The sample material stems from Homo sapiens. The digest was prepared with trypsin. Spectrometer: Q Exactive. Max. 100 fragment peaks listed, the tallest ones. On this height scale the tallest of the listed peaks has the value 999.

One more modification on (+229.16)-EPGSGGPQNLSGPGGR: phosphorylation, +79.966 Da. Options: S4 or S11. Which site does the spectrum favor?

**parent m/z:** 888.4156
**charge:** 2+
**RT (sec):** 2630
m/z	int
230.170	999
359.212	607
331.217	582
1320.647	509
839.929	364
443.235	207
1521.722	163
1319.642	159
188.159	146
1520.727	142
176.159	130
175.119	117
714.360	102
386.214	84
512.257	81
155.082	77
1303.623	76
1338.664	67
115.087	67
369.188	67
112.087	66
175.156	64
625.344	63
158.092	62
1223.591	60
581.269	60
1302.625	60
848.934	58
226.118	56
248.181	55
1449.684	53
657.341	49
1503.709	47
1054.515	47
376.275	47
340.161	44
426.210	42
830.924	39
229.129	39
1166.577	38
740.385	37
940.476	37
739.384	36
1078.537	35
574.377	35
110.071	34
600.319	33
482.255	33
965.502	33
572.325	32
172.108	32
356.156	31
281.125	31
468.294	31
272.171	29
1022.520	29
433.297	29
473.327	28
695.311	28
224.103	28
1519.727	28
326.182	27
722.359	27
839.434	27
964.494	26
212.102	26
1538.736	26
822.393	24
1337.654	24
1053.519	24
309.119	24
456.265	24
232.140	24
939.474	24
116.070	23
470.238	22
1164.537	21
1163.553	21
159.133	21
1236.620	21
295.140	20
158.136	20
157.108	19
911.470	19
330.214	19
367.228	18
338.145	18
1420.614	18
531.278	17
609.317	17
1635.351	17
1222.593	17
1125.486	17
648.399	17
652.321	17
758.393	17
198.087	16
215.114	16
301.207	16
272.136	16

Ion(s) b4+ at 600.319, b5+ at 657.341 and b6+ at 714.360: match for S11, no match for S4. Position of the modification: S11. Written out: (+229.16)-EPGSGGPQNLS(+79.97)GPGGR.

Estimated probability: 99%
Explained peaks: cleaved tag at 230.170 | b1+ at 359.212 | a1+ at 331.217 | y5+ at 443.235 | y15-H3PO4+ at 1319.642 | y1+ at 175.119 | b6+ at 714.360 | y4+ at 386.214 | y6-H3PO4+ at 512.257 | y4-NH3+ at 369.188 | immonium R-NH3 at 112.087 | y7-H3PO4+ at 625.344 | y1-NH3+ at 158.092 | b5+ at 657.341 | internal-PQN at 340.161 | y5-NH3+ at 426.210 | y8-H3PO4+ at 739.384 | y12-H3PO4+ at 1078.537 | b4+ at 600.319 | a4+ at 572.325 | internal-PGSGG at 356.156 | p-H3PO4++ at 839.434 | y10-H3PO4+ at 964.494 | internal-GGP at 212.102 | b9+ at 1053.519 | b2+ at 456.265 | y2+ at 232.140 | b8+ at 939.474 | y1-H2O+ at 157.108 | y14-H3PO4+ at 1222.593 | y2-NH3+ at 215.114 | y3-NH3+ at 272.136